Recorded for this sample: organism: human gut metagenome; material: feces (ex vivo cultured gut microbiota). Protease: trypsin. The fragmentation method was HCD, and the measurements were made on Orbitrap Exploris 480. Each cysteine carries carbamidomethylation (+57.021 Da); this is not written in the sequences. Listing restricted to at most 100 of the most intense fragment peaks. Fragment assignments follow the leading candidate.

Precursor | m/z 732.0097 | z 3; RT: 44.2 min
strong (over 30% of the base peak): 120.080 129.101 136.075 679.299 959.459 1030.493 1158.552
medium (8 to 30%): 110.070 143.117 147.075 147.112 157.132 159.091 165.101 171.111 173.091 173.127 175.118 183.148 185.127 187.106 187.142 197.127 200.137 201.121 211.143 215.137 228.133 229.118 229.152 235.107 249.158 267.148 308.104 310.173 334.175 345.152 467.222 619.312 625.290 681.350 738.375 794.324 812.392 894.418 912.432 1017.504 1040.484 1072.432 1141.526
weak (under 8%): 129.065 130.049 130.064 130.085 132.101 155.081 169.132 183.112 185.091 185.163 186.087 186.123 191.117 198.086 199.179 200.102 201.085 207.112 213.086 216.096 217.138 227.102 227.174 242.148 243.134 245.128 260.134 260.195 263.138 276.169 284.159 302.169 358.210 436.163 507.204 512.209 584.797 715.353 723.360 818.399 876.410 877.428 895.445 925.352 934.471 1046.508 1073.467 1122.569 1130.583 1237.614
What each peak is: 175.118 [y1]; 467.222 [y3]; 679.299 [y5]; 794.324 [y6]; 1072.432 [y8]; 512.209 [b5]; 625.290 [b6]; 738.375 [b7]; 912.432 [b9]; 1122.569 [b11]; 894.418 [b9-H2O]; 358.210 [int. PLF]; 110.070 [immonium H]; 120.080 [immonium F]; 136.075 [immonium Y]
Candidate sequences:
1) STADHIISSPLFMDPDYER, 0.99
Calculated mass: 2193.0048 Da | Precursor error: +1.1 ppm | Matched intensity: 26% | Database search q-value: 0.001 | Order not shown by the fragments: S1-H5, P10-L11, F12-M13, P15-D16, Y17-E18